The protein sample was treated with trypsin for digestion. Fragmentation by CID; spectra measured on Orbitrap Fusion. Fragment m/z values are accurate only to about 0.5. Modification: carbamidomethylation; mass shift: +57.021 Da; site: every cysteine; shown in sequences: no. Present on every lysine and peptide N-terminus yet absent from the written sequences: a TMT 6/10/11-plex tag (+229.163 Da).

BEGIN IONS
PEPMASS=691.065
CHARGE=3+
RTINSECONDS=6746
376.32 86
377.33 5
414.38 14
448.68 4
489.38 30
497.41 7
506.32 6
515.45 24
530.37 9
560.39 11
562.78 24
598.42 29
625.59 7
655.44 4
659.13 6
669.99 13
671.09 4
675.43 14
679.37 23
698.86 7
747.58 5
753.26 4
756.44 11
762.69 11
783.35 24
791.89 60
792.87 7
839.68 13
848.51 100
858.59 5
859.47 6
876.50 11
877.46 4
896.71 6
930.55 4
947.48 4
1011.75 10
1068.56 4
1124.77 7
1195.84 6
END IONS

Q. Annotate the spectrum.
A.
m/z 848.51: b15++
m/z 376.32: y1
m/z 791.89: b14++
m/z 489.38: y2
m/z 598.42: b10++
m/z 515.45: b3
m/z 783.35: b6 or b14-H2O++
m/z 562.78: b9++
m/z 675.43: y4
m/z 414.38: b2
m/z 839.68: b15-H2O++
m/z 560.39: y3
m/z 762.69: y5
m/z 756.44: b13++
m/z 876.50: y6
m/z 1011.75: b8
m/z 1124.77: b9
m/z 698.86: b12++
m/z 896.71: b7
m/z 1195.84: b10
m/z 859.47: y6-NH3
m/z 506.32: b8++
m/z 377.33: y1 M+1
m/z 747.58: b13-H2O++
m/z 858.59: y6-H2O
m/z 930.55: y7-NH3
m/z 877.46: y6 M+1
m/z 655.44: b11++
m/z 947.48: y7

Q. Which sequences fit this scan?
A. AITPGNIDLANSDAIK
How sure: almost certain, 99%

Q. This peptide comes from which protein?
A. Dynamin-related protein (PAPYR_10702, A0ABQ8U805), residues 176 to 191.